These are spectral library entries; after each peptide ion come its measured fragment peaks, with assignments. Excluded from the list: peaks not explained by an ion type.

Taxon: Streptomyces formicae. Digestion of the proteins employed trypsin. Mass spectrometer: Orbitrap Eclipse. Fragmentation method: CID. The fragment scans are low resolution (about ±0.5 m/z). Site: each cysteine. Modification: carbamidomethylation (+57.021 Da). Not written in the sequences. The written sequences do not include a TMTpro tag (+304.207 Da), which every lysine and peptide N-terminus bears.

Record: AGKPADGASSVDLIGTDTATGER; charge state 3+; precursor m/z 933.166
574.9 100 b(6)++
634.3 29 y(6)
682.5 13 b(9)++
766.4 12 b(11)-H2O++
775.7 22 b(11)++
833.0 78 b(12)++
850.5 13 y(8)
865.7 12 b(3)
889.5 61 b(13)++
907.4 73 y(9)
908.4 17 y(9) isotope
918.6 12 y(19)++
1020.5 23 y(10)
1082.6 21 b(17)++
1133.6 47 y(11)
1134.6 17 y(11) isotope
1248.6 25 y(12)
1259.7 35 b(8)-NH3
1260.7 27 b(8)-NH3 isotope
1312.7 21 b(22)++
1649.8 53 y(17)
1650.8 28 y(17) isotope
Confidence: 0.99

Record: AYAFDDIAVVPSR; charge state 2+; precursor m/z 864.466
359.2 15 y(3)
376.2 32 b(1)
458.3 13 y(4)
628.3 16 y(6)
741.4 100 y(7)
757.4 38 b(4)
856.5 82 y(8)
872.5 51 b(5)
971.5 37 y(9)
987.4 96 b(6)
1118.6 29 y(10)
1189.6 38 y(11)
1270.6 26 b(9)
1352.7 66 y(12)
1369.6 59 b(10)
Confidence: 0.99

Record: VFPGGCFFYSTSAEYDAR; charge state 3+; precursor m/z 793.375
524.2 30 y(4)
535.3 24 b(7)++
551.3 22 b(2)
653.3 27 y(5)
690.3 52 b(9)++
724.4 47 y(6)
775.5 100 b(11)-H2O++
811.4 30 y(7)
818.9 33 b(12)-H2O++
854.4 29 b(13)-H2O++
912.5 21 y(8)
927.9 17 b(14)++
999.4 31 y(9)
1069.5 18 b(7)
1162.5 24 y(10)
Confidence: 0.99

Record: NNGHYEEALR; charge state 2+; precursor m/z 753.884
359.2 22 y(3)
488.3 36 y(4)
610.2 96 b(8)++
727.4 56 b(4)
744.9 100 p-H2O++
974.6 25 y(8)
1019.5 32 b(6)
1088.6 20 y(9)
1148.5 48 b(7)
1332.6 52 b(9)
Confidence: 0.99

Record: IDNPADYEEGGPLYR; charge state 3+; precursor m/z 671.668
338.2 21 y(2)
372.7 12 b(4)++
533.4 12 b(2) or y(9)-H2O++
542.2 9 y(9)++
547.3 80 b(7)++
548.3 67 y(4)
549.3 15 y(4) isotope
605.3 71 y(5)
606.3 16 y(5) isotope
611.8 74 b(8)++
647.4 59 b(3)
648.5 8 b(3) isotope
662.4 100 y(6)
663.3 26 y(6) isotope
704.8 43 b(10)++
733.3 46 b(11)++
791.4 78 y(7)
792.4 30 y(7) isotope
815.5 27 b(5)
816.4 8 b(5) isotope
838.4 18 b(13)++
919.9 40 b(14)++
920.5 62 y(8)
921.4 8 y(8) isotope
930.5 94 b(6)
931.5 27 b(6) isotope
1083.5 16 y(9)
1093.5 31 b(7)
1198.5 21 y(10)
Confidence: 0.99